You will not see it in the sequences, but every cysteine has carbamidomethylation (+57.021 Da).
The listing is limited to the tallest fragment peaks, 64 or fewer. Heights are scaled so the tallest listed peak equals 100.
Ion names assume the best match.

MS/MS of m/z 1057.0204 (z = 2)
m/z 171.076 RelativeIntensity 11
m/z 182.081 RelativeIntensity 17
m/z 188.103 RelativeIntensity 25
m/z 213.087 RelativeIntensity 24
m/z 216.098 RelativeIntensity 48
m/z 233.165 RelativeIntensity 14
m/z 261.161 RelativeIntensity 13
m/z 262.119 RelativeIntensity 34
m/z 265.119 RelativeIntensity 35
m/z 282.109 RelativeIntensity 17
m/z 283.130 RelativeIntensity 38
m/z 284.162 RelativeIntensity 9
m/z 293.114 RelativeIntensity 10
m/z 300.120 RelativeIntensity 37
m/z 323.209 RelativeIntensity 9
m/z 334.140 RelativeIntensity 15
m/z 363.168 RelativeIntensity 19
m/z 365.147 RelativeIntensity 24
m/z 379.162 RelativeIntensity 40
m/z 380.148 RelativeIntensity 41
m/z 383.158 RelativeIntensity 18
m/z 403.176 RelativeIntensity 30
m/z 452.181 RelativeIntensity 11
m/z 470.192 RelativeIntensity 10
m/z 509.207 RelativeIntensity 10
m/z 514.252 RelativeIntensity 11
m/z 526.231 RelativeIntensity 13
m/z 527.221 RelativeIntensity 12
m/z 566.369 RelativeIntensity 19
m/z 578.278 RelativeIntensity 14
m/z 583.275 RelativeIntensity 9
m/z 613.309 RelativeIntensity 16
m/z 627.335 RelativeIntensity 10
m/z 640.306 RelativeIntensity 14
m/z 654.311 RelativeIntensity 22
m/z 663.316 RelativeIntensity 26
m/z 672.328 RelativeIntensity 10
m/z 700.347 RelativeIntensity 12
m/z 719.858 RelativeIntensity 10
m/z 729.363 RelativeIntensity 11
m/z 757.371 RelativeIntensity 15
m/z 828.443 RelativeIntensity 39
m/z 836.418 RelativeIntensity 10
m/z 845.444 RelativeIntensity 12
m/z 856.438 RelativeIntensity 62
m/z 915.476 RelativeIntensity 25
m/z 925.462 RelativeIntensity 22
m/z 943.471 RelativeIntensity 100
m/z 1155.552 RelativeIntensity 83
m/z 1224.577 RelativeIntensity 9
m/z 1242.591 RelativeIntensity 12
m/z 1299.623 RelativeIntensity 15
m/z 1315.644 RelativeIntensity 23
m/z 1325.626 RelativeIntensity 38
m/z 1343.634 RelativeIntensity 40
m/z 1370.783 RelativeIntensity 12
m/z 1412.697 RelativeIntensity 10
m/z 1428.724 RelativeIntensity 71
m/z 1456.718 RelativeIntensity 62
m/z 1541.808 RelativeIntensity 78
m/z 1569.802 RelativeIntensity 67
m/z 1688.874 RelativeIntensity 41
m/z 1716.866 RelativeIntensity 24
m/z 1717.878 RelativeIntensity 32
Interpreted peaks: 182.081: y1 | 188.103: int(NT-CO) | 213.087: int(PD) | 216.098: int(NT) | 233.165: int(LF-CO) | 261.161: int(LF) | 262.119: int(FN) | 265.119: y2-H2O | 282.109: int(SPD-H2O) | 283.130: y2 | 284.162: int(VSP) | 300.120: int(SPD) | 363.168: int(FNT) | 379.162: y3-H2O | 380.148: y3-NH3 | 403.176: b3 | 514.252: int(PDSTL) | 526.231: y4-H2O | 527.221: y4-NH3 | 578.278: b11 2+ | 613.309: b5 | 627.335: int(PDSTLL) | 640.306: y5-NH3 | 663.316: b13-H2O 2+ | 672.328: b13 2+ | 700.347: b6 | 719.858: b14-H2O 2+ | 757.371: b7 | 828.443: a8 | 856.438: b8 | 915.476: a9 | 925.462: b9-H2O | 943.471: b9 | 1155.552: b11 | 1224.577: b12-H2O | 1242.591: b12 | 1315.644: a13 | 1325.626: b13-H2O | 1343.634: b13 | 1428.724: a14 | 1456.718: b14 | 1541.808: a15 | 1569.802: b15 | 1688.874: a16 | 1716.866: b16 | 1717.878: b16 13C
Peptide: MDRPLSGVSPDSTLLFNTY - 0.99
Mods: none
Chemical formula: C93H145N23O31S
Calculated mass: 2112.0198 Da
Error: +3.1 ppm
Precursor neutral mass: 2112.026 Da
Order not shown by the fragments: M1-R3, P4-L5, P10-D11

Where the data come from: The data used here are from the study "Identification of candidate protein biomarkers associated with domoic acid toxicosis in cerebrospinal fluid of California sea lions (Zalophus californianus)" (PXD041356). Source species: Zalophus californianus. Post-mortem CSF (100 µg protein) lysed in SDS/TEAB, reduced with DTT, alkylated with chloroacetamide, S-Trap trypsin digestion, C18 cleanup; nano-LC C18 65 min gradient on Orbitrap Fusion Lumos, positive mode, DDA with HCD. Sample conditions: material: cerebrospinal fluid; setting: stranded animals in rehabilitation, collected post-mortem. For digestion, trypsin was used. MS used: Orbitrap Fusion Lumos.